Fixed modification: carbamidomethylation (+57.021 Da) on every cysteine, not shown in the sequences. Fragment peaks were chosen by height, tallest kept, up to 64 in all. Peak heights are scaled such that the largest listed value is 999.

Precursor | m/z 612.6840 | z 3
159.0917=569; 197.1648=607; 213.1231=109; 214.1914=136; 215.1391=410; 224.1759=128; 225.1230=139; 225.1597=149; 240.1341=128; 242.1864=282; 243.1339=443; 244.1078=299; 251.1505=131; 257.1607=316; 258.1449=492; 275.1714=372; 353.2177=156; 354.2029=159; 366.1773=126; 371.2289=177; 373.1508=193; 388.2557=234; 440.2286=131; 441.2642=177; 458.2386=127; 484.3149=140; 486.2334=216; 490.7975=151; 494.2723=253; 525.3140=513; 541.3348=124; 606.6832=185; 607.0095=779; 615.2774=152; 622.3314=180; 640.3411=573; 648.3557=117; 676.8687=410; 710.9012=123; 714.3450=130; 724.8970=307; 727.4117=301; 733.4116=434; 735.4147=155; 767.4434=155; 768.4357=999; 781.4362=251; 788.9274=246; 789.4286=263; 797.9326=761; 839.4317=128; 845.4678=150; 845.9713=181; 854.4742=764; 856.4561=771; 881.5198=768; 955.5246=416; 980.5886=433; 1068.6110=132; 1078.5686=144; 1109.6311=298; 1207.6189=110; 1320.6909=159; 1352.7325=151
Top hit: KIELGWEVIKDHLQK, almost certain
Calculated mass: 1835.0305 Da
Cleavages seen: 14 of 14
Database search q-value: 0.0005
Organism: Homo sapiens
Neutral mass: 1835.030 Da
Order not fixed by the main ion series: none
Assignments:
275.1714	y2+
388.2557	y3+
525.3140	y4+
640.3411	y5+
768.4357	y6+
881.5198	y7+
441.2642	y7++
980.5886	y8+
490.7975	y8++
1109.6311	y9+
648.3557	y10++
1352.7325	y11+
676.8687	y11++
733.4116	y12++
797.9326	y13++
854.4742	y14++
242.1864	b2+
371.2289	b3+
484.3149	b4+
541.3348	b5+
727.4117	b6+
856.4561	b7+
955.5246	b8+
1068.6110	b9+
724.8970	b12++
781.4362	b13++
845.4678	b14++
257.1607	y2-H2O+
258.1449	y2-NH3+
622.3314	y5-H2O+
788.9274	y13-H2O++
224.1759	b2-H2O+
225.1597	b2-NH3+
353.2177	b3-H2O+
354.2029	b3-NH3+
839.4317	b7-NH3+
214.1914	a2+
606.6832	precursor-H2O+++
607.0095	precursor-NH3+++
215.1391	int(IE-CO)
225.1230	int(IE-H2O)
243.1339	int(IE)
244.1078	int(GW)
251.1505	int(HL)
366.1773	int(DHL)
373.1508	int(GWE)
486.2334	int(ELGW)
494.2723	int(IKDH)
159.0917	Imm-W
789.4286	y13-H2O++ 13C
845.9713	b14++ 13C

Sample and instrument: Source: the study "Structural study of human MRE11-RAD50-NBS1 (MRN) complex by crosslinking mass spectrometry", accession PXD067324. The biological source of the sample is Homo sapiens. Sample details: material: purified recombinant MRN complex with ATM and DNA; strain: Expi293F (expression host); treatment: BS3 crosslinking with 80 bp dsDNA, ATP and ATM; extract: in-gel trypsin digest. Cleaved with trypsin. The peptides were measured on Orbitrap Exploris 480. Charge deconvolution was applied to those fragments whose charge was readable.